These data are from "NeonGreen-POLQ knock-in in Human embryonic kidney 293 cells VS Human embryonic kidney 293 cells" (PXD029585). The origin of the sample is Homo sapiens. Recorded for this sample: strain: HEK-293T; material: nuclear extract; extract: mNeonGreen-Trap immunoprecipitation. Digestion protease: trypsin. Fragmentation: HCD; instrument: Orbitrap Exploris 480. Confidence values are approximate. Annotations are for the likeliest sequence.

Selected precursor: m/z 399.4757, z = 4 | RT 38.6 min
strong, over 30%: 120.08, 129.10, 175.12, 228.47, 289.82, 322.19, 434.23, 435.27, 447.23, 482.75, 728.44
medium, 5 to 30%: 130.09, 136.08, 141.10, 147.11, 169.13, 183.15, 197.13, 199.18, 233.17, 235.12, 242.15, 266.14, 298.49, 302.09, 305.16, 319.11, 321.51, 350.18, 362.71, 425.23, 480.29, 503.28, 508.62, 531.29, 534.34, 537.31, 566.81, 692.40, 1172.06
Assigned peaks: 120.08 immonium F, 141.10 a2, 169.13 int. PV-CO, 175.12 y1, 197.13 int. PV, 289.82 b8 3+, 305.16 y2-NH3, 322.19 y2, 425.23 b8-H2O 2+, 434.23 b8 2+, 435.27 y3, 482.75 b9 2+, 508.62 y13 3+, 534.34 y4, 728.44 y6
Proposed peptides:
- APVRGDRDPPVLFR, near certain
Modified residues: none; Molecular formula: C71H115N23O19; Calculated monoisotopic mass: 1593.8740 Da; Precursor mass error: -0.2 ppm; Share of listed intensity explained: 54%; Bonds covered: 7 of 13; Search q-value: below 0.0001; Protein: Zinc finger protein 688 (ZNF688, P0C7X2); Organism: Homo sapiens; Neutral mass: 1593.874 Da; Stretches of unproven order: P2-D8